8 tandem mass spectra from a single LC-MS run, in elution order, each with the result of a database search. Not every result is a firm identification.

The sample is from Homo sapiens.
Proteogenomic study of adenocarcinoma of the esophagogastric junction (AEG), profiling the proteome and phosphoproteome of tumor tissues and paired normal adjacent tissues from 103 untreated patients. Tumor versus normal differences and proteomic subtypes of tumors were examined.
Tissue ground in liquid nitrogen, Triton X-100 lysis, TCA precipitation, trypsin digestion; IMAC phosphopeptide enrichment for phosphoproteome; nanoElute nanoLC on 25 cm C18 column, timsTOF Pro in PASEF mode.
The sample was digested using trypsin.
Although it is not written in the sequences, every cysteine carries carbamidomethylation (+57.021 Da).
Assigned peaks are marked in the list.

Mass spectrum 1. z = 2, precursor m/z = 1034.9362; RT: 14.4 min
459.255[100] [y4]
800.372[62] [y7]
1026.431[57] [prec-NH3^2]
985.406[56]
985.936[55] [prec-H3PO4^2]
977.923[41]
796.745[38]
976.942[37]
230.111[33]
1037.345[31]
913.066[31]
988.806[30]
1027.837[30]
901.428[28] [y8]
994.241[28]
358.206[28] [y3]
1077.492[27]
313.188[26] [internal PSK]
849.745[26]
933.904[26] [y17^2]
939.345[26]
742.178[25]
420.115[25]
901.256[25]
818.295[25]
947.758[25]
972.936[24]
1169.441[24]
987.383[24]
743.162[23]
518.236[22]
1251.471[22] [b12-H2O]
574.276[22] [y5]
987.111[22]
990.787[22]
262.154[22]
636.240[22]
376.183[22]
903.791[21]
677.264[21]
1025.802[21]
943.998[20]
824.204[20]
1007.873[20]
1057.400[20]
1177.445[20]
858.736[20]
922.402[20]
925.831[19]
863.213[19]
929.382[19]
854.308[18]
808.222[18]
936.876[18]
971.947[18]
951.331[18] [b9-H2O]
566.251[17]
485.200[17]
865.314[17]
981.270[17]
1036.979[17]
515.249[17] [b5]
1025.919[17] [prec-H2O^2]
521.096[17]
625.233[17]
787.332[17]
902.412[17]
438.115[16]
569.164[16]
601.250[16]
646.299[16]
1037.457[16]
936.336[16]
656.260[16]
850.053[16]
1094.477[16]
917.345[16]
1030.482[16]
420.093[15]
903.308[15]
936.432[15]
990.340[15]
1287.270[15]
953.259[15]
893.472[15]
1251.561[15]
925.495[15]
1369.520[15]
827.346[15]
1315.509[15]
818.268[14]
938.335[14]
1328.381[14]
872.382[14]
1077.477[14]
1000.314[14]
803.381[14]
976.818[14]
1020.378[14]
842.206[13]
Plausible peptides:
* DSPSKS(+79.97)SAEAQTPEDTPNK [uncertain]
* DSPSKSS(+79.97)AEAQTPEDTPNK [outside chance]
The doubt is over which residue is modified.
Observed mass: 2067.858 Da

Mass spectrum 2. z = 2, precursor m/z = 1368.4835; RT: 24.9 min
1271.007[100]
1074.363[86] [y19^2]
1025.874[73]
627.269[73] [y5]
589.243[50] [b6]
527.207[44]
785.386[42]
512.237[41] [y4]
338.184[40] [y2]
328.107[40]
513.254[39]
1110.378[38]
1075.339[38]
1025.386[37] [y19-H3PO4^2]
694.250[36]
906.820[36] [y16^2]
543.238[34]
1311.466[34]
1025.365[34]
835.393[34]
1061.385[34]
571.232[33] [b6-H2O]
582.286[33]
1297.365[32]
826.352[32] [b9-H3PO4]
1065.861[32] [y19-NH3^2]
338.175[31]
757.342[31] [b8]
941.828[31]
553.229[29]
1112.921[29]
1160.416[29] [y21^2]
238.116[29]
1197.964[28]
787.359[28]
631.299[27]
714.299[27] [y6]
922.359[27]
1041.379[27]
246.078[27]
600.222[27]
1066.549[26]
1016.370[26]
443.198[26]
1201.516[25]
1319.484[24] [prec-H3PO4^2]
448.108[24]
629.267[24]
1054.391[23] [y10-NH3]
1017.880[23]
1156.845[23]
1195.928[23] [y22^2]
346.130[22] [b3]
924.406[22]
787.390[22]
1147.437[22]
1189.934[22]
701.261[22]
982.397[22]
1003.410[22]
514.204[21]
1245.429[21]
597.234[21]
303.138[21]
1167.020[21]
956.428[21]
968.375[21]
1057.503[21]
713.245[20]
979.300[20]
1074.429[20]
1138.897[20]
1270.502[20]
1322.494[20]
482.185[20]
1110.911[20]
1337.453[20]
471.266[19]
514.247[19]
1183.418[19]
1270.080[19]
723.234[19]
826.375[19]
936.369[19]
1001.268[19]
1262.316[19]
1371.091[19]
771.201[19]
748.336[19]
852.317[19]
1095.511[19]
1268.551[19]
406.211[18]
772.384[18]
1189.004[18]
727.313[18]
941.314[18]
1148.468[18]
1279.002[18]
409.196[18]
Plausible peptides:
* DETATAPAS(+79.97)PTTDS(+79.97)CDGNASDSSYR [favoured]
* DETATAPAS(+79.97)PTT(+79.97)DSCDGNASDSSYR [outside chance]
* DETATAPAS(+79.97)PT(+79.97)TDSCDGNASDSSYR [outside chance]
The doubt is over which residue is modified.
Observed mass: 2734.952 Da

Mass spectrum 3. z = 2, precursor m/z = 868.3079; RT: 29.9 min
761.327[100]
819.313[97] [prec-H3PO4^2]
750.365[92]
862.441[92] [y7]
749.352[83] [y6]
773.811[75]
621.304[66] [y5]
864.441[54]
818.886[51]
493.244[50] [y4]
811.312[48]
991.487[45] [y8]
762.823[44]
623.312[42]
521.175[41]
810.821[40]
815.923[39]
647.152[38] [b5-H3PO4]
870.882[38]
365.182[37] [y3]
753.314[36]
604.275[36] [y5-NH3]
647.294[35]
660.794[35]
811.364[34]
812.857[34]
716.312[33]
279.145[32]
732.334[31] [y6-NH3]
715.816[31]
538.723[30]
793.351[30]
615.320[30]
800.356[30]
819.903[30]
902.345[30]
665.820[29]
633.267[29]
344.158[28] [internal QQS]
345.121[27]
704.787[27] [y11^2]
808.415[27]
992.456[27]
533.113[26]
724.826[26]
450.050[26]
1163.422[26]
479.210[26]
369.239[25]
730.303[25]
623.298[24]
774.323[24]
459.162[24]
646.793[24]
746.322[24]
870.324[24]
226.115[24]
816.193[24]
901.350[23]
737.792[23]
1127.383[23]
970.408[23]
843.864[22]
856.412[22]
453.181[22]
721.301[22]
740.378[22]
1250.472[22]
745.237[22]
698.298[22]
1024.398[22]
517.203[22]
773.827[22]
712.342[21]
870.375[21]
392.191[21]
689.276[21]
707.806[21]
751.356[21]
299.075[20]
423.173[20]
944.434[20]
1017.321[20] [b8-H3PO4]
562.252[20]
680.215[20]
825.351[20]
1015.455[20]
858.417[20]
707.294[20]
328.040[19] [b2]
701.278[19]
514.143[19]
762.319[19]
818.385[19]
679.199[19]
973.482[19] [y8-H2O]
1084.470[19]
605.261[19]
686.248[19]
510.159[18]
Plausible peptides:
* S(+79.97)CSS(+79.97)YELQQQSMK [uncertain]
* S(+79.97)CS(+79.97)SYELQQQSMK [outside chance]
The doubt is over which residue is modified.
Observed mass: 1734.601 Da

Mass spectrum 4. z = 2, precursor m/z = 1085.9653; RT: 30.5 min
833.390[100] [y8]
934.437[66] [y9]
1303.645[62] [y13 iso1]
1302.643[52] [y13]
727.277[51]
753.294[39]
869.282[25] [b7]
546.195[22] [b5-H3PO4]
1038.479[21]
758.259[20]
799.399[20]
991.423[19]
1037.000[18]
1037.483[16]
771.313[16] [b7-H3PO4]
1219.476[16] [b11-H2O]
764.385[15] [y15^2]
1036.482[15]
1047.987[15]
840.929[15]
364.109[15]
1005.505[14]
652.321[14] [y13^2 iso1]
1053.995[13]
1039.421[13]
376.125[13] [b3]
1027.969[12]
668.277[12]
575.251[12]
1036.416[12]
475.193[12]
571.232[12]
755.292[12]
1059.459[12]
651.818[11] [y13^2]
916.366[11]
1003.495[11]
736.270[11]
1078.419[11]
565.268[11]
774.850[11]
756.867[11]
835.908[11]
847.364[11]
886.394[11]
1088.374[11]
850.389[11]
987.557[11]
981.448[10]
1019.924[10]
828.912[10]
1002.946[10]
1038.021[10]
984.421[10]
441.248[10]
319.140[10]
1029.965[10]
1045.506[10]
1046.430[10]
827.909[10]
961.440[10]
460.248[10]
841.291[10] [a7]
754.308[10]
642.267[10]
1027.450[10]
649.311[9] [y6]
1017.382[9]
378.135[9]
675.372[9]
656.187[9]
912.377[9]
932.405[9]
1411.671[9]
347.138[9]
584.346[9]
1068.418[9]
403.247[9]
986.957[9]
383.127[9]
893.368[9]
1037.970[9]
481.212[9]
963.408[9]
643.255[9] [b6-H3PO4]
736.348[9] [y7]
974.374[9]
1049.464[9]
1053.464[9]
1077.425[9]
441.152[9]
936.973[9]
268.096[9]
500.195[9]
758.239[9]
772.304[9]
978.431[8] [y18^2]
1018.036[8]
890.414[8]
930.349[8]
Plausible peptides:
* SQCTS(+79.97)PQPGTITPSASGCVR [favoured]
* SQCT(+79.97)SPQPGTITPSASGCVR [outside chance]
The doubt is over which residue is modified.
Observed mass: 2169.916 Da

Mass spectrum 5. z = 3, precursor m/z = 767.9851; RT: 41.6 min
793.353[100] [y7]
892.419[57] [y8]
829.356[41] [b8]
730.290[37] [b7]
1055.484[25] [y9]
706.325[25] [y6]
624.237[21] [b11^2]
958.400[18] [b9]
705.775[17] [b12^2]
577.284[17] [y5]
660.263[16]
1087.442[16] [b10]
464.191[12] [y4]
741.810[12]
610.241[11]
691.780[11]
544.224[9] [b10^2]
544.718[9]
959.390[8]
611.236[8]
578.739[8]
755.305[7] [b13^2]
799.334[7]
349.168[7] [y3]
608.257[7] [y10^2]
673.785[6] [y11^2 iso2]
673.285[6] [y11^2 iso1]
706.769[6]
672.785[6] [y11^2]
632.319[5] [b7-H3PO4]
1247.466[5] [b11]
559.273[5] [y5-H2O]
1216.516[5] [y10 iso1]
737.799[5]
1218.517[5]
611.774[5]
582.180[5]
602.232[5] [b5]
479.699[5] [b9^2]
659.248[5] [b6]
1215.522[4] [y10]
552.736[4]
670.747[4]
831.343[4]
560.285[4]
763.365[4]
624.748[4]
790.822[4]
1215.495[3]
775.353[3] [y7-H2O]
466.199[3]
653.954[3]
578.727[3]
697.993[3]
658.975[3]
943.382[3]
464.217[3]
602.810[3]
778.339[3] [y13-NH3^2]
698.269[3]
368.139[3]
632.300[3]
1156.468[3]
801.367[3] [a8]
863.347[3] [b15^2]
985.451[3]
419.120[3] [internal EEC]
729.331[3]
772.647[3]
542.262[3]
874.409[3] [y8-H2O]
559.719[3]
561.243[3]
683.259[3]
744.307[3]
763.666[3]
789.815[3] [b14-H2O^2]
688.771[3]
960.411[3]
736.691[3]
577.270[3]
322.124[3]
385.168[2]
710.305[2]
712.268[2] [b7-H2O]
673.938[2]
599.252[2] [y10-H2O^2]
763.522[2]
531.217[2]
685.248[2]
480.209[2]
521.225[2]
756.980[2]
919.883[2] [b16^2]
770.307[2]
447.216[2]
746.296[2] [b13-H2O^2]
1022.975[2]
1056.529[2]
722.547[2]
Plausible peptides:
* VHT(+79.97)PSGAVEECYVSELDSDK [favoured]
* VHTPS(+79.97)GAVEECYVSELDSDK [outside chance]
The doubt is over which residue is modified.
Observed mass: 2300.933 Da

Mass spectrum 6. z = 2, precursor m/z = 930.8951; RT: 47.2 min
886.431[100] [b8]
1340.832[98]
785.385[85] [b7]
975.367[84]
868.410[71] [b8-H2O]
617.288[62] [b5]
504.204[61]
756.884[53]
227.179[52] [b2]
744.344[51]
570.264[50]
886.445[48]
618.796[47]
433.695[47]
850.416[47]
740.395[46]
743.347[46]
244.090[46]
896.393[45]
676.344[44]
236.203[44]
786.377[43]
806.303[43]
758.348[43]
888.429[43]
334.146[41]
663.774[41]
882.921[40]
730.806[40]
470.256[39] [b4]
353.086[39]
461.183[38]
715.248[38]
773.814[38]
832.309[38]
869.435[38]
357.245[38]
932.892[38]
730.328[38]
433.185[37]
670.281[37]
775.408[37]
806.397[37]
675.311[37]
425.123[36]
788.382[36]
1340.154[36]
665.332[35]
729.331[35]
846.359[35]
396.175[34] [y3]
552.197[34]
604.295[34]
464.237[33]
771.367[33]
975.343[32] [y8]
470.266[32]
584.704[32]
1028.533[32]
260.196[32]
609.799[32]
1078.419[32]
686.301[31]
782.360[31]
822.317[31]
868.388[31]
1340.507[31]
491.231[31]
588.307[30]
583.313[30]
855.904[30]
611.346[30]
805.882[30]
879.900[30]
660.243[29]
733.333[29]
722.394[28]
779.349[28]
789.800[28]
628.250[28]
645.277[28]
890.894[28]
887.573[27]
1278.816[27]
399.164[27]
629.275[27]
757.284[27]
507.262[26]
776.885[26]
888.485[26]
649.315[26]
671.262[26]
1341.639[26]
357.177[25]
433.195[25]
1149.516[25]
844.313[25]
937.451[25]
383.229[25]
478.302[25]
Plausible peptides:
* ILDQM(+15.99)PATPSS(+79.97)PMYVD [favoured]
* ILDQM(+15.99)PATPS(+79.97)SPMYVD [outside chance]
The doubt is over which residue is modified.
Observed mass: 1859.776 Da

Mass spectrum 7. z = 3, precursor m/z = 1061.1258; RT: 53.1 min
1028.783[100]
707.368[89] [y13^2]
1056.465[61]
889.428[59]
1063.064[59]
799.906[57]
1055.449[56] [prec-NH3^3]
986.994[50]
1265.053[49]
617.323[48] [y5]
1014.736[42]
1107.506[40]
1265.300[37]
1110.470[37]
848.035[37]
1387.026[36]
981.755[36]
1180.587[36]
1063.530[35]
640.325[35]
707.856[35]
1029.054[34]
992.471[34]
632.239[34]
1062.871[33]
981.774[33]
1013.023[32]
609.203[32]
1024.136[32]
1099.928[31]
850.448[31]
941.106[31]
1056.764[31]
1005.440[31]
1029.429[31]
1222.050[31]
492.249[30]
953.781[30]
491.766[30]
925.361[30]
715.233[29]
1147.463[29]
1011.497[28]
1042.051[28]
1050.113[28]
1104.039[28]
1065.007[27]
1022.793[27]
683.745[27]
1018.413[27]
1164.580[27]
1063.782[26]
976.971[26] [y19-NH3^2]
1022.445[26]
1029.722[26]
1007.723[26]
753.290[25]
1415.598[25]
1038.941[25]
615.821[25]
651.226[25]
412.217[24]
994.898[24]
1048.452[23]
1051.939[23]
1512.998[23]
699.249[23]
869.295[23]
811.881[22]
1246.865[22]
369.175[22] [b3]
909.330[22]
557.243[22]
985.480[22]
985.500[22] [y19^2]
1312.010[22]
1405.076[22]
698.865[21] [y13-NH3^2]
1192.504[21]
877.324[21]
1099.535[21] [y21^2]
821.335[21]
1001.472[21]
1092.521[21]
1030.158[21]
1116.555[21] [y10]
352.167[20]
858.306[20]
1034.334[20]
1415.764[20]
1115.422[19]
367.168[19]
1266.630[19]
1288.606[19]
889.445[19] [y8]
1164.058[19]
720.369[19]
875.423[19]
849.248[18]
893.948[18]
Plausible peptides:
* (-17.03)-QEKPSS(+79.97)PS(+79.97)PMPSSTPSPSLNLGNTEEAIR [outside chance]
* (-17.03)-QEKPS(+79.97)SPS(+79.97)PMPSSTPSPSLNLGNTEEAIR [outside chance]
* (-17.03)-QEKPS(+79.97)S(+79.97)PSPMPSSTPSPSLNLGNTEEAIR [outside chance]
* (-17.03)-QEKPSSPS(+79.97)PMPSSTPS(+79.97)PSLNLGNTEEAIR [outside chance]
The doubt is over which residue is modified.
Observed mass: 3180.356 Da

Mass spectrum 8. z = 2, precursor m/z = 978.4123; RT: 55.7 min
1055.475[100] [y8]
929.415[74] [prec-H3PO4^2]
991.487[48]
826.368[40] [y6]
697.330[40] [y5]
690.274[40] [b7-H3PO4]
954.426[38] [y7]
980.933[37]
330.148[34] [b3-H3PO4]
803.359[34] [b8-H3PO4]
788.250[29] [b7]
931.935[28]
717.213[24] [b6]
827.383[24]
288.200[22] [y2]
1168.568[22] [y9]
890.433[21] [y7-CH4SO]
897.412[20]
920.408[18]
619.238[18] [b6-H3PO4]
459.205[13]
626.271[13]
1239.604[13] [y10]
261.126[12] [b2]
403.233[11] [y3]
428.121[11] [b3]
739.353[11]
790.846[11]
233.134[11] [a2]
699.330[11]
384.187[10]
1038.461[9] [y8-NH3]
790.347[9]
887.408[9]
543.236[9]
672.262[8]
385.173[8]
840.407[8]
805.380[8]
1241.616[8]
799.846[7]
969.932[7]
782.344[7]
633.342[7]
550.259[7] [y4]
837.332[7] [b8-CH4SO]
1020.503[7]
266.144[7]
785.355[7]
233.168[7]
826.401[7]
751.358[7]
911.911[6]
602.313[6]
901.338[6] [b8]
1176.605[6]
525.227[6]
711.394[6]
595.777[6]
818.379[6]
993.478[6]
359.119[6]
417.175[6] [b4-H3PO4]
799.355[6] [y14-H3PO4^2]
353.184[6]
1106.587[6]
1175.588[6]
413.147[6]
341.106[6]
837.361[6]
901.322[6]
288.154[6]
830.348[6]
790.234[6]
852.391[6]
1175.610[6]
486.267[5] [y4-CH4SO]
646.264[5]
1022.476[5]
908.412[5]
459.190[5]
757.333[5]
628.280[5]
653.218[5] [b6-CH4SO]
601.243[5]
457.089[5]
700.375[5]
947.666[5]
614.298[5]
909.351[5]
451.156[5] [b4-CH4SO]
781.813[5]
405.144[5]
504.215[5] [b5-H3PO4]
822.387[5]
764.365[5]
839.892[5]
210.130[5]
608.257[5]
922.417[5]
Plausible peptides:
* M(+15.99)LS(+79.97)SSDAITQEFM(+15.99)DLR [favoured]
* M(+15.99)LSS(+79.97)SDAITQEFM(+15.99)DLR [outside chance]
* M(+15.99)LSSS(+79.97)DAITQEFM(+15.99)DLR [outside chance]
The doubt is over which residue is modified.
Observed mass: 1954.810 Da